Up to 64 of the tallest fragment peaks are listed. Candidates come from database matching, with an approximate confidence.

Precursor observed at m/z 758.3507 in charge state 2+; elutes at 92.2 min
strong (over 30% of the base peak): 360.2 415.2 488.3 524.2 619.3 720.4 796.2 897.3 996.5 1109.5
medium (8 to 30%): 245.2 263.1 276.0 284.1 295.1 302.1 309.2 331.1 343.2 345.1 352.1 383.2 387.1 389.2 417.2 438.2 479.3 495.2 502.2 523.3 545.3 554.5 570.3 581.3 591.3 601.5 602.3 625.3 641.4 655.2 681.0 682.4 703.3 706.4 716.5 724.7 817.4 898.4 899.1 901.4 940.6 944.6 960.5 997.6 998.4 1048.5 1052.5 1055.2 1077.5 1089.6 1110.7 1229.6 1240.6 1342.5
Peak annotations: 276.0: b3+, 389.2: b4-H2O+, 438.2: y4+, 502.2: b5-H2O+, 591.3: a6+, 619.3: b6+, 682.4: y6+, 720.4: b7+, 796.2: y8+, 897.3: y9+, 898.4: y9+ isotope, 996.5: y10+, 997.6: y10+ isotope, 1109.5: y11+, 1110.7: y11+ isotope, 1240.6: y12+
Plausible peptides:
* MSGMIVTGGEDGAYK - very high
Mods: none
Formula: C63H102N16O23S2
Calculated monoisotopic mass: 1514.6745 Da
Error: +8.1 ppm
Explained intensity: 39%
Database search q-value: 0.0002

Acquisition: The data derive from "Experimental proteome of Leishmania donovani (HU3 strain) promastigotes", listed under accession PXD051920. Sampled organism(s): Leishmania donovani. Sample details: strain: HU3; material: promastigote cells; time: mid-logarithmic growth phase; medium: RPMI with 10% fetal bovine serum and hemin. Digestion protease: trypsin. Instrument | LTQ Orbitrap Velos. Fragments were measured at unit resolution, so match them within 0.5 m/z.